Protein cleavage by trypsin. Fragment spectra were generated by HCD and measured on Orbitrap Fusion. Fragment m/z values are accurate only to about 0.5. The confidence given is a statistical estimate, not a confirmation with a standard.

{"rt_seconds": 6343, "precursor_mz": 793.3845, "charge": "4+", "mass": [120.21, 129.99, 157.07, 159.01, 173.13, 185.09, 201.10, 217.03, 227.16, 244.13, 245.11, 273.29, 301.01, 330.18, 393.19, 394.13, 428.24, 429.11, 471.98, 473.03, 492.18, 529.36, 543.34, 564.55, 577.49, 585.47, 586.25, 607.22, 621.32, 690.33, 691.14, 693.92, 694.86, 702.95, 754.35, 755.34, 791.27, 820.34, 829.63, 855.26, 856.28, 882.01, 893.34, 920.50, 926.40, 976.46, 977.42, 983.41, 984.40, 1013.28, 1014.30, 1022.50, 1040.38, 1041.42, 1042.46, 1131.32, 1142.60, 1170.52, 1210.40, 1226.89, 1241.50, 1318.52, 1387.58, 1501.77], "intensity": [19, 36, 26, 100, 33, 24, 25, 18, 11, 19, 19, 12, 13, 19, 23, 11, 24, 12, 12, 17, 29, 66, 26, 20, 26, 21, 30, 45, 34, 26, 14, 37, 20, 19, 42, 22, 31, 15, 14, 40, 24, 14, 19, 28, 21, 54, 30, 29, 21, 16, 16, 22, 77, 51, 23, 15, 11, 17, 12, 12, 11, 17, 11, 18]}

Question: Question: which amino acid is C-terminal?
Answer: Arginine (R)

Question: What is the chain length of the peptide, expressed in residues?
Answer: Residue count: 28.

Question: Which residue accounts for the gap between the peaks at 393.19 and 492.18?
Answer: The residue mass of valine (V) is 99.07, which matches the gap of 98.99.

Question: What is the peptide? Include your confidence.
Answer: IAPFVSHNFNNLFSLENWGGATFDVAM(ox)R, probability 99%

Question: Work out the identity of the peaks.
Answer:
* 157.07 = a2 or y1-H2O
* 159.01 = immonium W
* 185.09 = b2
* 393.19 = y3
* 428.24 = y7++
* 492.18 = y4
* 564.55 = b10++
* 607.22 = y5
* 621.32 = b11++
* 754.35 = y6
* 755.34 = y6 13C
* 855.26 = y7
* 856.28 = y7 13C
* 882.01 = y23+++
* 926.40 = y8
* 983.41 = y9
* 984.40 = y9 13C
* 1022.50 = y18++ or y10-H2O
* 1040.38 = y10
* 1041.42 = y10 13C
* 1210.40 = y21++
* 1241.50 = b11
* 1501.77 = b13

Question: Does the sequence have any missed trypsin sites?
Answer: No.